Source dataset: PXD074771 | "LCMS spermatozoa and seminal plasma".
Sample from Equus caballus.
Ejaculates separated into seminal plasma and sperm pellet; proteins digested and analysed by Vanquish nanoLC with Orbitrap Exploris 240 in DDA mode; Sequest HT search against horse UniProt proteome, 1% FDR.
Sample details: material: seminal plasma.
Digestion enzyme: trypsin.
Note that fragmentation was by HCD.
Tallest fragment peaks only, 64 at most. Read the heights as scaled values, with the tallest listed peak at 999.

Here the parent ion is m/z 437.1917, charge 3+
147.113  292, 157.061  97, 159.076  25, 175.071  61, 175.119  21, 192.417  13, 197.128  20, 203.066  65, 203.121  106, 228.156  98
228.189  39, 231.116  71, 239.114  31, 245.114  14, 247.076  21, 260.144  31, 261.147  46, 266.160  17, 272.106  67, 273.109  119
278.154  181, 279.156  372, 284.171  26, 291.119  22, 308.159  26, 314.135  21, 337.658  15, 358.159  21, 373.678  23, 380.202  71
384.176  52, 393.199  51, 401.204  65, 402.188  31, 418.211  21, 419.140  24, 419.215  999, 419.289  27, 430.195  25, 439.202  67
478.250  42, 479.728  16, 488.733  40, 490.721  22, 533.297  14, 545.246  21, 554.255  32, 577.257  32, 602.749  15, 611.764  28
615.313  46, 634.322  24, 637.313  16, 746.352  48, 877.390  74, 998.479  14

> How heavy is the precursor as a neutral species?
1308.553 Da, from (m/z − 1.00728) × 3.

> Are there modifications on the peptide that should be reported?
No, nothing to report.

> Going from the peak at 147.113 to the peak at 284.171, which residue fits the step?
The gap comes to 137.058. The residue that fits is histidine (H), residue mass 137.059.

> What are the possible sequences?
SDMVMMHGHHK
Confidence: 0.99
Alternative assignments: none found

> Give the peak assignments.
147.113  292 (y_1), 157.061  97 (unknown), 159.076  25 (unknown), 175.071  61 (a_2), 175.119  21 (unknown), 192.417  13 (unknown), 197.128  20 (unknown), 203.066  65 (b_2), 203.121  106 (unknown), 228.156  98 (unknown)
228.189  39 (unknown), 231.116  71 (y_4-NH3(2+)), 239.114  31 (unknown), 245.114  14 (unknown), 247.076  21 (unknown), 260.144  31 (unknown), 261.147  46 (unknown), 266.160  17 (y_2-H2O), 272.106  67 (unknown), 273.109  119 (unknown)
278.154  181 (unknown), 279.156  372 (unknown), 284.171  26 (y_2), 291.119  22 (unknown), 308.159  26 (y_5(2+)), 314.135  21 (unknown), 337.658  15 (unknown), 358.159  21 (unknown), 373.678  23 (y_6(2+)), 380.202  71 (unknown)
384.176  52 (unknown), 393.199  51 (unknown), 401.204  65 (unknown), 402.188  31 (unknown), 418.211  21 (unknown), 419.140  24 (unknown), 419.215  999 (unknown), 419.289  27 (unknown), 430.195  25 (unknown), 439.202  67 (y_7(2+))
478.250  42 (y_4), 479.728  16 (unknown), 488.733  40 (y_8(2+)), 490.721  22 (unknown), 533.297  14 (unknown), 545.246  21 (unknown), 554.255  32 (y_9(2+)), 577.257  32 (unknown), 602.749  15 (unknown), 611.764  28 (y_10(2+))
615.313  46 (y_5), 634.322  24 (unknown), 637.313  16 (unknown), 746.352  48 (y_6), 877.390  74 (y_7), 998.479  14 (unknown)

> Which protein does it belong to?
Precursor peptide (Q28390), residues 353 to 363 (other genes whose proteins hold it: 1).